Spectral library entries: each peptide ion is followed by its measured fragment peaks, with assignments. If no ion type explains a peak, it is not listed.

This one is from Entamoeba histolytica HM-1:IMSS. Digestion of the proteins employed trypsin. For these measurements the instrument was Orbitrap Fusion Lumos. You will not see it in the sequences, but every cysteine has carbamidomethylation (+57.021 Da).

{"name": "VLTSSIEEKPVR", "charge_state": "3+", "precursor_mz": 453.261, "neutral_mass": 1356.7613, "peaks": [[161.092,15,"internal TS-CO"],[171.077,12,"internal TS-H2O"],[173.129,18,"internal SI-CO"],[175.119,54,"y1"],[185.165,100,"a2"],[187.144,14,"internal LT-CO"],[189.087,17,"internal TS"],[201.123,13,"internal SI"],[213.160,31,"b2"],[215.139,11,"internal LT"],[258.109,21,"internal TSS-H2O"],[276.120,6,"internal TSS"],[371.240,37,"y3"],[435.757,15,"y7++"],[479.272,30,"y8++"],[499.336,28,"y4"],[522.788,37,"y9++"],[564.306,9,"y10-H2O++"],[573.312,67,"y10++"],[620.849,7,"y11-H2O++"],[621.351,9,"y11-H2O++ M+1"],[628.380,27,"y5"],[629.853,15,"y11++"],[757.420,70,"y6"],[870.505,19,"y7"],[957.536,38,"y8"],[1044.567,22,"y9"]]}
Match probability: 99%

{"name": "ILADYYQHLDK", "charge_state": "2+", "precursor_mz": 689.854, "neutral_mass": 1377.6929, "peaks": [[147.113,30,"y1"],[157.133,9,"internal LA-CO"],[185.129,7,"internal LA"],[199.181,100,"a2"],[227.175,49,"b2"],[251.150,8,"internal HL"],[262.139,10,"y2"],[300.156,7,"internal LAD"],[350.135,7,"internal ADY"],[375.223,7,"y3"],[483.738,6,"y7++"],[512.283,27,"y4"],[541.251,6,"y8++"],[576.769,7,"y9++"],[622.331,6,"y5-H2O"],[623.315,7,"y5-NH3"],[633.312,5,"y10++"],[640.340,9,"y5"],[803.404,22,"y6"],[966.466,25,"y7"],[1081.494,30,"y8"],[1134.521,5,"y9-H2O"],[1135.518,6,"y9-H2O M+1"],[1152.531,76,"y9"],[1265.617,16,"y10"]]}
Match probability: 99%

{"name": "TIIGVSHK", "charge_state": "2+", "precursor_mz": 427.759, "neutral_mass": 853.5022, "peaks": [[110.071,4,"immonium H"],[129.102,5,"y1-H2O"],[130.087,2,"y1-NH3"],[143.118,3,"internal IG-CO"],[147.113,3,"y1"],[171.113,1,"internal IG"],[187.144,100,"a2"],[197.103,1,"internal SH-CO"],[197.128,1,"b2-H2O"],[199.181,2,"internal II-CO"],[215.139,26,"b2"],[225.098,4,"internal SH"],[227.175,1,"internal II"],[266.161,5,"y2-H2O"],[284.171,8,"y2"],[320.692,5,"y6++"],[353.193,4,"y3-H2O"],[371.204,8,"y3"],[381.189,3,"internal GVSH"],[470.271,3,"y4"],[509.282,3,"y5-H2O"],[527.293,26,"y5"],[622.365,5,"y6-H2O"],[640.376,53,"y6"],[753.459,1,"y7"]]}
Match probability: 99%

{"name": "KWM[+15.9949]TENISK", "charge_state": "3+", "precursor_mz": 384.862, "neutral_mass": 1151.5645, "peaks": [[129.102,100,"y1-H2O"],[130.086,41,"y1-NH3"],[147.113,55,"y1"],[347.229,13,"y3"],[461.273,22,"y4"],[462.220,9,"b3"],[545.251,13,"b4-H2O"]]}
Match probability: 99%

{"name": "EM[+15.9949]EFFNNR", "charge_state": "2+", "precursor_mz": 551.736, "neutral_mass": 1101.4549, "peaks": [[120.081,44,"immonium F"],[158.092,8,"y1-NH3"],[175.119,31,"y1"],[213.087,21,"b2-CH4SO"],[259.075,81,"b2-H2O"],[272.136,8,"y2-NH3"],[277.085,15,"b2"],[289.162,16,"y2"],[386.179,12,"y3-NH3"],[388.118,39,"b3-H2O"],[403.205,40,"y3"],[533.248,10,"y4-NH3"],[680.317,7,"y5-NH3"],[697.341,70,"y5"],[808.372,24,"y6-H2O"],[809.365,11,"y6-NH3"],[826.383,100,"y6"]]}
Match probability: 99%

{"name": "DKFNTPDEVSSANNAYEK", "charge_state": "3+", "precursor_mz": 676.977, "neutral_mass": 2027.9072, "peaks": [[175.071,7,"internal SS"],[185.092,12,"internal PD-CO"],[213.087,17,"internal PD"],[226.119,23,"b2-H2O"],[229.093,7,"internal NN"],[244.130,11,"b2"],[245.078,6,"internal DE"],[258.145,11,"y2-H2O"],[276.155,15,"y2"],[300.131,9,"internal ANN"],[313.151,6,"internal NTP"],[342.128,20,"internal PDE"],[371.166,6,"internal ANNA"],[428.178,10,"internal NTPD"],[439.219,22,"y3"],[441.200,6,"internal PDEV"],[465.204,7,"b8-H2O++"],[465.698,13,"b8-NH3++"],[505.240,9,"b4"],[510.257,20,"y4"],[588.277,16,"b5-H2O"],[589.267,10,"b5-NH3"],[606.289,20,"b5"],[624.300,14,"y5"],[738.341,48,"y6"],[809.378,36,"y7"],[818.366,27,"b7"],[896.411,47,"y8"],[919.415,7,"a8"],[929.401,23,"b8-H2O"],[930.393,21,"b8-NH3"],[947.411,64,"b8"],[966.422,11,"y9-NH3"],[983.443,100,"y9"],[1028.474,6,"b9-H2O"],[1046.476,11,"b9"]]}
Match probability: 99%